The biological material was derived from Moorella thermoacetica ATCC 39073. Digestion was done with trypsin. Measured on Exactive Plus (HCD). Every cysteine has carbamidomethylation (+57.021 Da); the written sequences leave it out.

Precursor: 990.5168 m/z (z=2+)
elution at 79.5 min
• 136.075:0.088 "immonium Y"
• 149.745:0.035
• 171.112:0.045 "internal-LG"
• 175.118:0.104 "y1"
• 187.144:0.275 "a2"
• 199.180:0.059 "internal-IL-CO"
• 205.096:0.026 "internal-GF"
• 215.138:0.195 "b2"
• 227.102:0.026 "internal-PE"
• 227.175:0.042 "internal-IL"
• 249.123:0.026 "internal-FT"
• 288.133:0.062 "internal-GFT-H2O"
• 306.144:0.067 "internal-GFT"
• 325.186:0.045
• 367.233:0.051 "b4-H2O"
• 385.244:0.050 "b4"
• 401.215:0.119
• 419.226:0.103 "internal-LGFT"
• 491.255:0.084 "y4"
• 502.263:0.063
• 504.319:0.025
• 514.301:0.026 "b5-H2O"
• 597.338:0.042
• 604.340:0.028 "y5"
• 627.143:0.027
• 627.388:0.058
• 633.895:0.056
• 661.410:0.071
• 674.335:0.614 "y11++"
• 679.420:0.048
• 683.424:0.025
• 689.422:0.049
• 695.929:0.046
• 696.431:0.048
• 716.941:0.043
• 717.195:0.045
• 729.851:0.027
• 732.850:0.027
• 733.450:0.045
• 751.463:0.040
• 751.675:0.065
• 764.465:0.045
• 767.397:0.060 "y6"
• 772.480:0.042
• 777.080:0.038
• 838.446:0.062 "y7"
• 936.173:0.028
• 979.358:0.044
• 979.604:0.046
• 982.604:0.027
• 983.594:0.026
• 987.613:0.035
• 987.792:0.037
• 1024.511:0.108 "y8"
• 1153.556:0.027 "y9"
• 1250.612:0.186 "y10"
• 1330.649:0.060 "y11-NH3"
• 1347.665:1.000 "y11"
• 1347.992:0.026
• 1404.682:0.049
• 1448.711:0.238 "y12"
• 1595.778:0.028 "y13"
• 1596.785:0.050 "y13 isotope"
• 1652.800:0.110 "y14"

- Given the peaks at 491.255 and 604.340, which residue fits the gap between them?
  Gap 113.085: leucine or isoleucine (L/I), residue mass 113.084.

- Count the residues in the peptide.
  Length: 17 residues.

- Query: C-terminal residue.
  Arginine, symbol R.

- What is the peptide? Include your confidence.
  TILGFTPPEWAYITSQR [very strong]

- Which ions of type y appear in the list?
  y1, y4, y5, y6, y7, y8, y9, y10, y11, y12, y13 and y14.

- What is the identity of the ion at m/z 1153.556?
  At m/z 1153.556: y9, corresponding to the last 9 residues (EWAYITSQR), charge 1+.

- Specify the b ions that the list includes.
  b2 and b4.

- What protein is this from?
  Uncharacterized protein (Moth_2280, Q2RG72), residues 84 to 100.